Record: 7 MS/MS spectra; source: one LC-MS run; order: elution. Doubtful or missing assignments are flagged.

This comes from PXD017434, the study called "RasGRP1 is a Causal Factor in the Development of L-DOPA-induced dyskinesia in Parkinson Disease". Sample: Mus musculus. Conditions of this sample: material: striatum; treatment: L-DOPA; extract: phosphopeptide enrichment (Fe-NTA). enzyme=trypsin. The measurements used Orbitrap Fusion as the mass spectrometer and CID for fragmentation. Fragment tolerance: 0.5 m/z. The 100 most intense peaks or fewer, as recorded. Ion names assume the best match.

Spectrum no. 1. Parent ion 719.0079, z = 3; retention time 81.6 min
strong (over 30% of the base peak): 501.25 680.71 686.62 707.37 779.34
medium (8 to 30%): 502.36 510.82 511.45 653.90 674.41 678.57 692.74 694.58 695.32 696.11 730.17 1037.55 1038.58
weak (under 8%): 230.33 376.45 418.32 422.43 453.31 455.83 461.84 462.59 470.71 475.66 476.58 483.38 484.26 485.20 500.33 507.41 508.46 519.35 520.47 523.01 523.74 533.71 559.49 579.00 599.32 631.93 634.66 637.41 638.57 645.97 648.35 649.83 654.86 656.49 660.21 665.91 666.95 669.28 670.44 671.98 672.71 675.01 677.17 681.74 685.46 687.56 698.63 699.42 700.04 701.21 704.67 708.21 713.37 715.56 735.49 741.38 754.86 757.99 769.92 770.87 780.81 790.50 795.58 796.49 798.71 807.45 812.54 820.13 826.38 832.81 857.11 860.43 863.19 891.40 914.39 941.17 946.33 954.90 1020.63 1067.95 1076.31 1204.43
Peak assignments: 470.71 y7++, 1037.55 y8+, 519.35 y8++, 1204.43 y9+, 680.71 y10++, 779.34 y12++, 418.32 b2+, 599.32 b3+, 501.25 b3-H3PO4+, 510.82 b7-H3PO4++ or y8-NH3++, 730.17 y12-H3PO4++ or y11++, 686.62 prec-H3PO4+++, 502.36 b3-H3PO4+ iso1, 1038.58 y8+ iso1
Suggested sequence: [TMT6plex]-TST[Phospho]PVRS[Phospho]PGGSTMMK[TMT6plex]
Reliability: medium
Other possibilities: [TMT6plex]-TS[Phospho]TPVRS[Phospho]PGGSTMMK[TMT6plex] [very low]
Positional isomers that this scan does not fully resolve.

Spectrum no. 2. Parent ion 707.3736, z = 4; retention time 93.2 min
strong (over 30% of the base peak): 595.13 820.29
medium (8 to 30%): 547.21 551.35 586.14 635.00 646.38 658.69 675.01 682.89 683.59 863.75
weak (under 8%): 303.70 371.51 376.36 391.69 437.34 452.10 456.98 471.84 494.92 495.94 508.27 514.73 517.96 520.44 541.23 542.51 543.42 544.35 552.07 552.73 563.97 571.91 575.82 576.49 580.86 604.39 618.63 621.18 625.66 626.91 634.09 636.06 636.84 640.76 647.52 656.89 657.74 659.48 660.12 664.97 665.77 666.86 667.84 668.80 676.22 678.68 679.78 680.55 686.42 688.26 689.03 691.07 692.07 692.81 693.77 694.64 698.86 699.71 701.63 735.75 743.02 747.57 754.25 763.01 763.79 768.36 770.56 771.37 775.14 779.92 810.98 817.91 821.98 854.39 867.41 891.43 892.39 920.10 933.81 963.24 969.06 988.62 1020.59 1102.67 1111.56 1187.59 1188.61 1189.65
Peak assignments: 1188.61 y7+, 595.13 y7++, 779.92 y11++, 863.75 y12++, 547.21 b3+, 646.38 b4+, 891.43 b7+, 551.35 b9++, 635.00 b10++, 683.59 b11++, 820.29 b14++, 586.14 b10-H3PO4++, 698.86 b12-H3PO4++, 682.89 prec-H3PO4++++, 892.39 b7+ iso1, 1189.65 y7+ iso1
Suggested sequence: [TMT6plex]-TESVTSGPLS[Phospho]PEGSPSK[TMT6plex]SPSK[TMT6plex]
Reliability: medium
Other possibilities: [TMT6plex]-TESVTSGPLSPEGSPS[Phospho]K[TMT6plex]SPSK[TMT6plex] [very low]; [TMT6plex]-TESVTSGPLSPEGSPSK[TMT6plex]S[Phospho]PSK[TMT6plex] [very low]
Positional isomers that this scan does not fully resolve.
From protein: Beta-adducin (Add2, Q9QYB8)

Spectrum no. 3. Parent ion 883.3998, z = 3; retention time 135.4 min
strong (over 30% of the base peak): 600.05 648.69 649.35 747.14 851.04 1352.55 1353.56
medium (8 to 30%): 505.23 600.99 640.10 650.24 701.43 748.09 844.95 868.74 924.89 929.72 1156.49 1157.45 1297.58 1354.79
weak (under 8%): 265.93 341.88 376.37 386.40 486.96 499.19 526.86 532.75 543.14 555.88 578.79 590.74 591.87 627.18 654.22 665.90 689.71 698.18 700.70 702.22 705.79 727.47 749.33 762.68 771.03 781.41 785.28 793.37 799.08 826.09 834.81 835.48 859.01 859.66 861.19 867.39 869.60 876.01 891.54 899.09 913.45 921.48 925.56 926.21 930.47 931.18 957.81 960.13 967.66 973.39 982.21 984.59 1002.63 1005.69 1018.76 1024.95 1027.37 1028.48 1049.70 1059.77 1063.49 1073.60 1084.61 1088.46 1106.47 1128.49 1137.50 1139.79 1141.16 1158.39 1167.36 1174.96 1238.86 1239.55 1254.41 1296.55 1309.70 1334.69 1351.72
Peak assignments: 505.23 y2+, 701.43 y4+, 1296.55 y9+, 648.69 y9++, 747.14 y11++, 868.74 y13++, 1027.37 b7+, 1156.49 b8+, 1352.55 b10+, 600.05 y9-H3PO4++, 1351.72 b11-H3PO4+, 640.10 y9-H2O++ or y9-NH3++, 851.04 prec-H3PO4+++, 1157.45 b8+ iso1, 1353.56 b10+ iso1
Suggested sequence: [TMT6plex]-ASLS[Phospho]PM[Oxidation]DEPVPDSES[Phospho]PVEK[TMT6plex]
Reliability: medium
Other possibilities: [TMT6plex]-AS[Phospho]LSPM[Oxidation]DEPVPDSES[Phospho]PVEK[TMT6plex] [very low]
Positional isomers that this scan does not fully resolve.
From protein: Microtubule-associated protein 1B (Map1b, P14873)

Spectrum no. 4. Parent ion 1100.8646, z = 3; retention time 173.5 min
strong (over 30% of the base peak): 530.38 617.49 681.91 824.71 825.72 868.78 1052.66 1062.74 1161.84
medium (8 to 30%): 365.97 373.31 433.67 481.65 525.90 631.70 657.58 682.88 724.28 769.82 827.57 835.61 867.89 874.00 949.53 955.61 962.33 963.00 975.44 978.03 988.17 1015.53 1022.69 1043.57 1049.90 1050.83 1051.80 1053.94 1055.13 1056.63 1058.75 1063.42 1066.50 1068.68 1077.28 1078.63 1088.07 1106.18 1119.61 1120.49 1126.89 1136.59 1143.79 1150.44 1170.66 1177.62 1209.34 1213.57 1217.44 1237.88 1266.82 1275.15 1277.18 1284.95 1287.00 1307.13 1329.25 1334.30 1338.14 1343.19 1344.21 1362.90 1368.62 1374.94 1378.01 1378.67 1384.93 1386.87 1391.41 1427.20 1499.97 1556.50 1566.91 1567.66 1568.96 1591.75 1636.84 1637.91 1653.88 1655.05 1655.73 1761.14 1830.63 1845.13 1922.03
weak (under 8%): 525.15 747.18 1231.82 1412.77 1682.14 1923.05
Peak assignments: 530.38 y3+, 617.49 y4+, 525.15 y8++, 1362.90 y11+, 681.91 y11++, 824.71 y14++, 1566.91 b12+, 1653.88 b13+, 1126.89 b19++, 1231.82 a9+, 1068.68 prec-H3PO4+++, 1655.05 b13+ iso1
Suggested sequence: [TMT6plex]-GYSYFTGSS[Phospho]PPLSPSTPSESPTFSPGK[TMT6plex]
Reliability: very low
Other possibilities: [TMT6plex]-GYS[Phospho]YFTGSSPPLSPSTPSESPTFSPGK[TMT6plex] [very low]; [TMT6plex]-GYSYFTGS[Phospho]SPPLSPSTPSESPTFSPGK[TMT6plex] [very low]; [TMT6plex]-GYSY[Phospho]FTGSSPPLSPSTPSESPTFSPGK[TMT6plex] [very low]
Positional isomers that this scan does not fully resolve.

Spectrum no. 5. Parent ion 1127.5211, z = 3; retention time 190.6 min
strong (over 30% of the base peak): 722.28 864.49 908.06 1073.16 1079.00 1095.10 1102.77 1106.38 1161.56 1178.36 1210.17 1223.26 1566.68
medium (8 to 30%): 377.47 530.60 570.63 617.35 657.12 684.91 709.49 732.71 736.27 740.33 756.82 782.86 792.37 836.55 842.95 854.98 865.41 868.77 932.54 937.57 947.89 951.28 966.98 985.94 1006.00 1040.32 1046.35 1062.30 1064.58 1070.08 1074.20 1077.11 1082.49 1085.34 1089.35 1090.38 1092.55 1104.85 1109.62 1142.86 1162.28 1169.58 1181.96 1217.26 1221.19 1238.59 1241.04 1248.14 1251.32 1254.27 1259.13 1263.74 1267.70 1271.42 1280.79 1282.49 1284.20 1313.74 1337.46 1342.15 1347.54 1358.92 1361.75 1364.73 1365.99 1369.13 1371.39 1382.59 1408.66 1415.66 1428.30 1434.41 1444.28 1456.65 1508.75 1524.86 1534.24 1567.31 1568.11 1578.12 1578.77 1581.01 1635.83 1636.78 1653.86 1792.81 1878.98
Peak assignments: 617.35 y4+, 722.28 y11++, 864.49 y14++, 908.06 y15++, 1217.26 y21++, 1267.70 y22++, 1092.55 b8+, 1566.68 b12+, 1653.86 b13+, 1210.17 b20++, 1382.59 b23++, 1095.10 prec-H3PO4+++
Suggested sequence: [TMT6plex]-GYSYFTGSS[Phospho]PPLSPSTPSES[Phospho]PTFSPGK[TMT6plex]
Reliability: very low
Other possibilities: [TMT6plex]-GYSYFTGSSPPLS[Phospho]PSTPSES[Phospho]PTFSPGK[TMT6plex] [very low]; [TMT6plex]-GYSYFT[Phospho]GSSPPLSPSTPSES[Phospho]PTFSPGK[TMT6plex] [very low]; [TMT6plex]-GYSYFTGSS[Phospho]PPLSPSTPS[Phospho]ESPTFSPGK[TMT6plex] [very low]
Positional isomers that this scan does not fully resolve.

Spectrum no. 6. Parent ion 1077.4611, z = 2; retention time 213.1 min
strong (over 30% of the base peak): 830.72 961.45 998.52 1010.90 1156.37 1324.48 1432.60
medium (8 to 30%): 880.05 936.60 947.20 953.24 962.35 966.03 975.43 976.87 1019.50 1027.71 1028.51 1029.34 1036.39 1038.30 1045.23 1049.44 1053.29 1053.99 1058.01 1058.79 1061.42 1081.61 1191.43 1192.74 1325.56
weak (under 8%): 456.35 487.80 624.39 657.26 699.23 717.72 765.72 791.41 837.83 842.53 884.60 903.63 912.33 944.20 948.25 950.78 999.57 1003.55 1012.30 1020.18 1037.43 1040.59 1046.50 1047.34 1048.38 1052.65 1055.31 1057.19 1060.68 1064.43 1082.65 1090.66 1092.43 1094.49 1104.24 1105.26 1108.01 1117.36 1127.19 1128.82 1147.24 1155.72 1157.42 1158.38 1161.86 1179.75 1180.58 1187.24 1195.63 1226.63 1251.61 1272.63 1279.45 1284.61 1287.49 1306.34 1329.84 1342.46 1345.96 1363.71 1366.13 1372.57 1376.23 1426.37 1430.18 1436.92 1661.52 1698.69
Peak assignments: 624.39 y5+, 791.41 y6+, 975.43 y8+, 1156.37 y9+, 1324.48 y11+, 1698.69 y14+, 456.35 b2+, 830.72 b5+, 998.52 b7+, 1179.75 b8+, 1363.71 b10+, 1226.63 y11-H3PO4+, 1081.61 b8-H3PO4+, 1432.60 b11-H3PO4+, 1028.51 prec-H3PO4++, 999.57 b7+ iso1, 1082.65 b8-H3PO4+ iso1, 1157.42 y9+ iso1, 1180.58 b8+ iso1, 1325.56 y11+ iso1
Suggested sequence: [TMT6plex]-ILDQMPAT[Phospho]PSS[Phospho]PMYVD
Reliability: medium
Other possibilities: [TMT6plex]-ILDQMPATPS[Phospho]S[Phospho]PMYVD [very low]
Positional isomers that this scan does not fully resolve.
From protein: Dual specificity mitogen-activated protein kinase kinase 4 (Map2k4, P47809)

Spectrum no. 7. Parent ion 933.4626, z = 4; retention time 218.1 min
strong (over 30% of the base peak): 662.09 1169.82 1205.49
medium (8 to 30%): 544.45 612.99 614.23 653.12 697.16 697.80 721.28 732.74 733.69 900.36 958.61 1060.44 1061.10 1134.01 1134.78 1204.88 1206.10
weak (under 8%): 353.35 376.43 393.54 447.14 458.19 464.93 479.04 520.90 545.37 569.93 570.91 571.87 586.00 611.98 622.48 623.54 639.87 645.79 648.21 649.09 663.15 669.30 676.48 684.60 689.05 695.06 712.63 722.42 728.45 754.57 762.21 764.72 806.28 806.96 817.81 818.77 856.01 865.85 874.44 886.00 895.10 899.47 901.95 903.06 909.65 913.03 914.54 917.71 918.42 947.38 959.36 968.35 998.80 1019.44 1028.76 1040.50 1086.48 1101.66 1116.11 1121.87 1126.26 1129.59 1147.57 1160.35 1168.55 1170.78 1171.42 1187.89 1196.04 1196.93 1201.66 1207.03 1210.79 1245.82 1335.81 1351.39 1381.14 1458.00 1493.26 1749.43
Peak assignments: 376.43 y1+, 544.45 y3+, 662.09 y11++, 697.80 y12++, 732.74 y13++, 899.47 y16++, 622.48 b4+, 721.28 b5+, 947.38 b7+, 1335.81 b11+, 1060.44 b19++, 1134.01 b20++, 1169.82 b21++, 1205.49 b22++, 900.36 y17-H3PO4++, 623.54 b5-H3PO4+, 958.61 b17-H2O++, 1204.88 b23-H3PO4++, 545.37 y3+ iso1, 722.42 b5+ iso1
Suggested sequence: [TMT6plex]-GAS[Phospho]PVPESSLTADLLSVDAFAAPSPASTAS[Phospho]PAK[TMT6plex]
Reliability: fairly high
Other possibilities: [TMT6plex]-GAS[Phospho]PVPESSLTADLLSVDAFAAPSPAS[Phospho]TASPAK[TMT6plex] [very low]; [TMT6plex]-GAS[Phospho]PVPESSLTADLLSVDAFAAPSPAST[Phospho]ASPAK[TMT6plex] [very low]
Positional isomers that this scan does not fully resolve.
Modifications: a TMT 6/10/11-plex tag on the N-terminus, phosphorylation on S3, phosphorylation on S30 and a TMT 6/10/11-plex tag on K33; Calculated monoisotopic mass: 3729.8197 Da; From protein: Clathrin coat assembly protein AP180 (Snap91, Q61548)